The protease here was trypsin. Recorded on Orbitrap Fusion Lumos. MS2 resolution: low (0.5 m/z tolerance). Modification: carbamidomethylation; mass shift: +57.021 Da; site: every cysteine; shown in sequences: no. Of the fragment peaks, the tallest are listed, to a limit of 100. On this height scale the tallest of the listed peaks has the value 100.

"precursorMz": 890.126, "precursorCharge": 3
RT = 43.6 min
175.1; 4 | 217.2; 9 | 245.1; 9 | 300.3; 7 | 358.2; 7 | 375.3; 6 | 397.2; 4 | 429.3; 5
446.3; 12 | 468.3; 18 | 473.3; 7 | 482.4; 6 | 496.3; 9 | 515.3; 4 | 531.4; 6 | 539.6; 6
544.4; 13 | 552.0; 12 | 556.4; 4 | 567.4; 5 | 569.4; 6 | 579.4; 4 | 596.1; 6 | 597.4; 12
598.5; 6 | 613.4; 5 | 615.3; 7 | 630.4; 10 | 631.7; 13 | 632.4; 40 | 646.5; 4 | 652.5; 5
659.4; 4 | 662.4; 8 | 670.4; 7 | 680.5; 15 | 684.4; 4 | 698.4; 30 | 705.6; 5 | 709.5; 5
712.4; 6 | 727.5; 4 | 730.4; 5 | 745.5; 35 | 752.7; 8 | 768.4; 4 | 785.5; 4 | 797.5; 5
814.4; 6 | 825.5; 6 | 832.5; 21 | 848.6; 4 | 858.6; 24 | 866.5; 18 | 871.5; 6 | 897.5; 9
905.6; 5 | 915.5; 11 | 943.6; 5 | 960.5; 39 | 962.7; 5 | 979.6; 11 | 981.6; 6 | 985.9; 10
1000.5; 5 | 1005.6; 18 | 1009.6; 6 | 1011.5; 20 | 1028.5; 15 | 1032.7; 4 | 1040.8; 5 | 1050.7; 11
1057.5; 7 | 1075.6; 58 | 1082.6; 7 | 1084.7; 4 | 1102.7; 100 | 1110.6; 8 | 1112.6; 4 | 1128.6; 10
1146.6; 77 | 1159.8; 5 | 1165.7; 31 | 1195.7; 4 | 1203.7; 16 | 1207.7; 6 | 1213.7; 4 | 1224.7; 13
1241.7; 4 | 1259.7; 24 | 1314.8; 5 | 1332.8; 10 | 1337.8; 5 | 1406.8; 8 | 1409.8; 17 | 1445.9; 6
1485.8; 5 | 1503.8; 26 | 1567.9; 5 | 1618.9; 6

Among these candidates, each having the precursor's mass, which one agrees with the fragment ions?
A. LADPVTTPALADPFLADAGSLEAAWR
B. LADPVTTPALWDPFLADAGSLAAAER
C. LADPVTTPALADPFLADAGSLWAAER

Pick C, LADPVTTPALADPFLADAGSLWAAER. How many b and y ions does each candidate match? 24 for A, 17 for B and 26 for C.

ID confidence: near certain, 99%
Labelled peaks:
  175.1 y1
  300.3 b3
  358.2 y3-NH3
  375.3 y3
  397.2 b4
  429.3 y4-NH3
  446.3 y4
  468.3 a5
  496.3 b5
  569.4 a6
  579.4 b6-H2O
  597.4 b6
  598.5 b6+i
  615.3 y5-NH3
  630.4 y12²⁺
  631.7 b13²⁺
  632.4 y5
  670.4 a7
  680.5 b7-H2O
  698.4 b7
  727.5 y6-H2O
  745.5 y6
  797.5 b16²⁺
  814.4 y7-H2O
  832.5 y7
  866.5 b9
  871.5 y8-H2O
  943.6 y9-NH3
  960.5 y9
  979.6 b10
  985.9 y19²⁺
  1032.7 b11-H2O
  1050.7 b11
  1057.5 y10-H2O
  1075.6 y10
  1128.6 y11-H2O
  1146.6 y11
  1165.7 b12
  1241.7 y12-H2O
  1259.7 y12
  1406.8 y13
  1409.8 b14
  1485.8 y14-H2O
  1503.8 y14
  1618.9 y15